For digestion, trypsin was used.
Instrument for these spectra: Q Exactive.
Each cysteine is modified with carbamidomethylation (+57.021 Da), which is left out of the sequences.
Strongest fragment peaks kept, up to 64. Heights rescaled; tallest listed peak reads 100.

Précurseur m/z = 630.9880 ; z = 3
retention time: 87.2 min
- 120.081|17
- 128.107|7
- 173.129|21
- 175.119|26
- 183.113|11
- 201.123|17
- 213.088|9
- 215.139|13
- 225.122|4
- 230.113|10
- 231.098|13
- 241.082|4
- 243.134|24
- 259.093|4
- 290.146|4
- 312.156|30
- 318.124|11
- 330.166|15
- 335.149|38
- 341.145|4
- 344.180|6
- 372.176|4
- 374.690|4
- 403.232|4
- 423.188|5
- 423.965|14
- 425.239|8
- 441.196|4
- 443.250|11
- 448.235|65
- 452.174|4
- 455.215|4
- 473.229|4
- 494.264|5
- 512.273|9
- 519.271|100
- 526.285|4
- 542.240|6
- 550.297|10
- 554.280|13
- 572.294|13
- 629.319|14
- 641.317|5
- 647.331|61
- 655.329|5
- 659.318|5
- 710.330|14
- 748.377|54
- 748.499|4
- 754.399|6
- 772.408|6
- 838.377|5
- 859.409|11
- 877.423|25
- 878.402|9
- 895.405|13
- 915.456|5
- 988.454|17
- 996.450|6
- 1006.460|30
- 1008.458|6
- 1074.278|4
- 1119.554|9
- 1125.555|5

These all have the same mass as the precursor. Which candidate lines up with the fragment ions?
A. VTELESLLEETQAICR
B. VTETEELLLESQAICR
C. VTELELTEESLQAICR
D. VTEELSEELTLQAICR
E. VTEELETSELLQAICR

The peptide is VTELESLLEETQAICR (A). A count of matched b and y ions gives 16 for A, 8 for B, 10 for C, 9 for D and 8 for E.

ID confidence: 0.99
Marked peaks:
  173.13 a2
  175.12 y1
  183.11 b2-H2O
  201.12 b2
  213.09 int TE-H2O
  215.14 int EL-CO
  225.12 int EL-H2O
  230.11 int TQ
  231.10 int TE
  241.08 int EE-H2O
  243.13 int EL
  259.09 int EE
  312.16 b3-H2O
  318.12 y2-NH3
  330.17 b3
  335.15 y2
  344.18 int TEL
  372.18 int ELE
  374.69 y6^2+
  425.24 b4-H2O
  443.25 b4
  448.24 y3
  519.27 y4
  554.28 b5-H2O
  572.29 b5
  641.32 b6-H2O
  647.33 y5
  659.32 b6
  748.38 y6
  754.40 b7-H2O
  772.41 b7
  859.41 y7-H2O
  877.42 y7
  988.45 y8-H2O
  1006.46 y8
  1119.55 y9
  1125.56 b10-H2O